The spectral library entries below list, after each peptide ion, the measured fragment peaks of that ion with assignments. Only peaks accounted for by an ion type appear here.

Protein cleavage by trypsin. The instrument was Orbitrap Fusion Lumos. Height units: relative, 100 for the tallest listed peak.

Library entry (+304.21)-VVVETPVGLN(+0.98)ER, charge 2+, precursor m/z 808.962
304.161 | 100 (y2)
305.216 | 13 (tag ion)
376.290 | 6 (a1)
404.283 | 30 (b1)
419.185 | 9 (y3)
503.351 | 18 (b2)
602.419 | 7 (b3)
731.464 | 12 (b4)
785.411 | 7 (y7)
832.508 | 13 (b5)
886.465 | 10 (y8)
1213.636 | 16 (y11)
1313.764 | 10 (b10)
Assignment confidence: 99%